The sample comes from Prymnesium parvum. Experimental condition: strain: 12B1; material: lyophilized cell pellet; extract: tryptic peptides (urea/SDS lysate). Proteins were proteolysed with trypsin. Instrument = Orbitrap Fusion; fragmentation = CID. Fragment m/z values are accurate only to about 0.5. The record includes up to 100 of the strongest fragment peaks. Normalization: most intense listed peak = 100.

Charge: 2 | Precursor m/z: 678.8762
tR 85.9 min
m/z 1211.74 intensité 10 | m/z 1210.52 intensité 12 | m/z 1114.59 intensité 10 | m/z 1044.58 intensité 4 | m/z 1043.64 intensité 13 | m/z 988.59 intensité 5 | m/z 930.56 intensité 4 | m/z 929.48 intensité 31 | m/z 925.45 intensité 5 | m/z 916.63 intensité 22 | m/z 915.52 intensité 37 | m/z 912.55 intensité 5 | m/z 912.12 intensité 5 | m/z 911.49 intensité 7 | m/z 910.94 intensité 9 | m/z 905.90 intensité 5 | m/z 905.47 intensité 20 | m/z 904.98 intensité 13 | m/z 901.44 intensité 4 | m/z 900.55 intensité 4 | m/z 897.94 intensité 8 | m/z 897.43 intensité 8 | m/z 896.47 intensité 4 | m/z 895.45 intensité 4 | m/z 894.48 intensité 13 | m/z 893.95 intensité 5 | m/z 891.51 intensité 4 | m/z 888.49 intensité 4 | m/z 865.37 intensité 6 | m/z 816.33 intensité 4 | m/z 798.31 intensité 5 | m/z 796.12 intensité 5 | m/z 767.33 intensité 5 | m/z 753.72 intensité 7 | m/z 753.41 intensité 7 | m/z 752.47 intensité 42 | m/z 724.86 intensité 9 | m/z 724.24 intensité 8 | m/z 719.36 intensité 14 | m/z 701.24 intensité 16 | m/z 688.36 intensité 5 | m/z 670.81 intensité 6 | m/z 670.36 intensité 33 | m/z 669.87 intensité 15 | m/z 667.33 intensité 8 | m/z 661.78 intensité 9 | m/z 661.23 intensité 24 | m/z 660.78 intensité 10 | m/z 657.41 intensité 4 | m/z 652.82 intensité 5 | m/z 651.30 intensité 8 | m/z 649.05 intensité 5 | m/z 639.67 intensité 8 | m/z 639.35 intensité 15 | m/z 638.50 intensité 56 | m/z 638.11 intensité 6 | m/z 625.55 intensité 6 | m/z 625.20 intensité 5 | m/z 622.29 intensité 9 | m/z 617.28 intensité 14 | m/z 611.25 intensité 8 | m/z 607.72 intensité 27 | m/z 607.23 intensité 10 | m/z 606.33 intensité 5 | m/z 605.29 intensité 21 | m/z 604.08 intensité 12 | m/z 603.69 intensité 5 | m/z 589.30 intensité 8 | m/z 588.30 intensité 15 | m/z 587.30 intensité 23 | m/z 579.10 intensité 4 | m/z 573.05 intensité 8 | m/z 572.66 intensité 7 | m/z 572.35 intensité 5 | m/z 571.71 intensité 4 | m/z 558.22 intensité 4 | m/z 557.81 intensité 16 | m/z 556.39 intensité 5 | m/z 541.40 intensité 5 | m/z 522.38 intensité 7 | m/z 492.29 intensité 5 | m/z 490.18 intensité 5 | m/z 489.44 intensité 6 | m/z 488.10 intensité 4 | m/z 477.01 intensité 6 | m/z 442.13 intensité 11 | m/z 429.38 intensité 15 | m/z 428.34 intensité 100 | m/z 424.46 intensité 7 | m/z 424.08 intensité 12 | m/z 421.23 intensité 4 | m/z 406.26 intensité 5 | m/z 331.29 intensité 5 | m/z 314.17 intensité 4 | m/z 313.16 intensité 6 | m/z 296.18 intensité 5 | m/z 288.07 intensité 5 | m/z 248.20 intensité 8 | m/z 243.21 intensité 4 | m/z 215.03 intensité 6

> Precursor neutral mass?
1355.738 Da = 2 × (m/z − 1.00728).

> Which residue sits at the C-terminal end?
K (lysine).

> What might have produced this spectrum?
  ELAQYNPLPALK [99%]

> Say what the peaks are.
296.18 = b3-H2O | 331.29 = y3 | 428.34 = y4 | 429.38 = y4+i | 442.13 = b4 | 541.40 = y5 | 557.81 = y10^2 | 587.30 = b5-H2O | 605.29 = b5 | 606.33 = b5+i | 638.50 = y6 | 639.35 = y6+i | 670.36 = prec-H2O^2 | 701.24 = b6-H2O | 719.36 = b6 | 752.47 = y7 | 753.41 = y7+i | 798.31 = b7-H2O | 816.33 = b7 | 901.44 = a8 | 911.49 = b8-H2O | 915.52 = y8 | 916.63 = y8+i | 929.48 = b8 | 930.56 = b8+i | 1043.64 = y9 | 1044.58 = y9+i | 1114.59 = y10 | 1210.52 = b11